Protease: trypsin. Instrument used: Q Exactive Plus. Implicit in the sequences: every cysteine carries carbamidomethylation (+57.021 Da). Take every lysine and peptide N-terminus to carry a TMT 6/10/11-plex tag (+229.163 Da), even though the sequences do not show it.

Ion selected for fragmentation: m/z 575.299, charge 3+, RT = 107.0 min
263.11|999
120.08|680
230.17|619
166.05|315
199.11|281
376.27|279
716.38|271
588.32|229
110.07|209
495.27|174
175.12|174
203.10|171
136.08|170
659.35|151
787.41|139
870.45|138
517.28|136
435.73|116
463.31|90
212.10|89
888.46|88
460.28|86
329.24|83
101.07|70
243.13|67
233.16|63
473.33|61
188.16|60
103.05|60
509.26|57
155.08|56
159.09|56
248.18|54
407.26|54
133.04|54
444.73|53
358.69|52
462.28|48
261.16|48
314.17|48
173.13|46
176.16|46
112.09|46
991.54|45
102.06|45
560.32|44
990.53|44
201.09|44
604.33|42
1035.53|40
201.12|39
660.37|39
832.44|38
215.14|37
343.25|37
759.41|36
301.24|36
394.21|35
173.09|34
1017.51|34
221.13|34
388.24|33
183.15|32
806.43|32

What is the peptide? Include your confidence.
GTEAAGATFLEAIPM(+15.99), 98%

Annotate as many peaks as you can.
102.06 is imm. E; 120.08 is imm. F; 155.08 is internal-AT-H2O; 166.05 is y1; 173.09 is internal-AT; 199.11 is y2-CH4SO; 201.09 is internal-EA; 215.14 is internal-LE-CO; 230.17 is tag ion; 233.16 is internal-FL-CO; 243.13 is internal-LE; 261.16 is internal-FL; 263.11 is y2; 314.17 is internal-LEA; 388.24 is b2; 517.28 is b3; 560.32 is a4; 588.32 is b4; 659.35 is b5; 716.38 is b6; 787.41 is b7; 870.45 is b8-H2O; 888.46 is b8; 1035.53 is b9

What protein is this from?
Serpin family A member 11 (A0A8C0N365), residues 456 to 470 (not unique: other genes encoding it, 2).

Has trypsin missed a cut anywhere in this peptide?
It has none.

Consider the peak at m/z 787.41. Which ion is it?
m/z 787.41 = b7; the first 7 residues (GTEAAGA), charge 1+.

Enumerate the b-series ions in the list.
b2, b3, b4, b5, b6, b7, b8 and b9.